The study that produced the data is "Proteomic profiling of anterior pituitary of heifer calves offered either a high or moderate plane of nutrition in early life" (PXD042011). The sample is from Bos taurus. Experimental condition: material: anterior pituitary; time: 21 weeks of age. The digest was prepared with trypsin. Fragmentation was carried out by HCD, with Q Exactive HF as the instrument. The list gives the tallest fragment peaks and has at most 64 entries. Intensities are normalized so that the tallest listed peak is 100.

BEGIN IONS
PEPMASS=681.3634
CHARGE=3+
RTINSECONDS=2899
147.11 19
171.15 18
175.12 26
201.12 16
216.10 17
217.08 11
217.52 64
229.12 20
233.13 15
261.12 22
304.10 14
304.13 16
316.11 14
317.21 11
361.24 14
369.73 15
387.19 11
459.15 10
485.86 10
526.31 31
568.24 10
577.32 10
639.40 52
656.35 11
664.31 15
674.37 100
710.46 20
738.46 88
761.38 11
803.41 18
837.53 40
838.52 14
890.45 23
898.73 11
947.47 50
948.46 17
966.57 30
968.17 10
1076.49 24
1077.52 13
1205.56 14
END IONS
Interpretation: GRAQLIVVEEGSEPSELTK (99%)
Modifications: none; Theoretical neutral mass: 2041.0691 Da; Precursor mass error: -0.4 ppm; Intensity explained: 62%; Bond coverage: 12 of 18; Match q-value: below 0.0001; Organism: Bos taurus; Order not shown by the fragments: G1-L5, S15-E16, L17-T18
Peak identities: y1 (147.11), int(VE-CO) (201.12), int(VE) (229.12), int(EEG) (316.11), y3 (361.24), b7(2+) (369.73), b5 (526.31), y5 (577.32), b6 (639.40), y6-H2O (656.35), y6 (674.37), b7 (738.46), y7 (803.41), b8 (837.53), y8 (890.45), y9 (947.47), b9 (966.57), y10 (1076.49), y11 (1205.56)